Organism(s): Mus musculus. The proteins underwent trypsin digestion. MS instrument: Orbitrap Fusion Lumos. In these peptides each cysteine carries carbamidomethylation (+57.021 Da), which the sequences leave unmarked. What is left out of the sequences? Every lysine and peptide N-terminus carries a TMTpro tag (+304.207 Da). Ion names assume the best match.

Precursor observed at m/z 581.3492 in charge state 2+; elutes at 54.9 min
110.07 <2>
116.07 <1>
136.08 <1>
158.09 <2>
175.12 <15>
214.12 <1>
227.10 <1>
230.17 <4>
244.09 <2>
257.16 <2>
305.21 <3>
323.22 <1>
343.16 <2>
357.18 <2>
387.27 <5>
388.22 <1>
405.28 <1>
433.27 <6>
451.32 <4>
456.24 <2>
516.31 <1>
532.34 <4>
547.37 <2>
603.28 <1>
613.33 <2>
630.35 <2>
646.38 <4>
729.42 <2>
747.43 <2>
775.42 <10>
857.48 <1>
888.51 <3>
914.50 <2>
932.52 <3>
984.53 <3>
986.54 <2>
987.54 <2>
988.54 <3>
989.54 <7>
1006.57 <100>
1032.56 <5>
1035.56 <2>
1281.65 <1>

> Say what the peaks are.
* 175.12 = y(1) +R
* 387.27 = y(3) +LV
* 516.31 = y(4) +E
* 630.35 = y(5) +N
* 729.42 = y(6) +V
* 433.27 = b(1) +Q
* 532.34 = b(2) +V
* 646.38 = b(3) +N
* 775.42 = b(4) +E
* 888.51 = b(5) +L
* 158.09 = y(1)-NH3
* 257.16 = y(2)-NH3
* 613.33 = y(5)-NH3
* 405.28 = a(1)
* 747.43 = a(4)
* 343.16 = internal VNE
* 357.18 = internal NEL
* 456.24 = internal VNEL
* 305.21 = intact tag

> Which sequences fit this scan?
QVNELVR
Conf.: confident, 99%